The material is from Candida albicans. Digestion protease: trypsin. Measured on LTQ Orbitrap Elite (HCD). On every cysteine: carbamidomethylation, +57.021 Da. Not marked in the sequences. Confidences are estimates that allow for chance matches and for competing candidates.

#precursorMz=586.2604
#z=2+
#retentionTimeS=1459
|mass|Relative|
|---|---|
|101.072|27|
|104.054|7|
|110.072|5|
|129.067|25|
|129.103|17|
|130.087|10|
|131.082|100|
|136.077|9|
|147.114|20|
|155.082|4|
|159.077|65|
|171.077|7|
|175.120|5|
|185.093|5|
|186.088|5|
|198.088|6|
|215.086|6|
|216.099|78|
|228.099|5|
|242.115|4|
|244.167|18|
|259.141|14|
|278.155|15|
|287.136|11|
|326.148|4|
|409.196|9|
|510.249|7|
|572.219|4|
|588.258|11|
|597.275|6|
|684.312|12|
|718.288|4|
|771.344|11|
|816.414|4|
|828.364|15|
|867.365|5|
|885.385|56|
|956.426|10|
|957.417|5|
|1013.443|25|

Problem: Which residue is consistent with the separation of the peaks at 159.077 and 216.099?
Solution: Subtraction gives 57.022, which matches the residue mass of glycine (G) (57.021).

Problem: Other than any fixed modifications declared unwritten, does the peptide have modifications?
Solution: The answer is no.

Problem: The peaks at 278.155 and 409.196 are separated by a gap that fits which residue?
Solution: Gap of 131.041 observed, consistent with residue mass 131.040 for methionine (M).

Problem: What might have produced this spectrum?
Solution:
- SAGAGGSSSTMMK	99%

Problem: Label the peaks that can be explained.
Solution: 101.072 int. AG-CO; 104.054 immonium M; 129.067 int. AG; 129.103 y1-H2O+; 130.087 y1-NH3+; 131.082 a2+; 147.114 y1+; 159.077 b2+; 186.088 int. GAG; 198.088 b3-H2O+; 216.099 b3+; 259.141 a4+; 278.155 y2+; 287.136 b4+; 326.148 b5-H2O+; 409.196 y3+; 510.249 y4+; 597.275 y5+; 684.312 y6+; 771.344 y7+; 828.364 y8+; 885.385 y9+; 956.426 y10+; 1013.443 y11+

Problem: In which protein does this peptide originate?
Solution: Protein transport protein Sec61 subunit beta (CAALFM_CR01490CA, A0A1D8PRY9), residues 41 to 53.

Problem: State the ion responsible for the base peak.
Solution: The peak at m/z 131.082 is the ion a2+, which here means the first 2 residues (SA), charge 1+, minus CO.

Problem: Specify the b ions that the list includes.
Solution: b2, b3 and b4.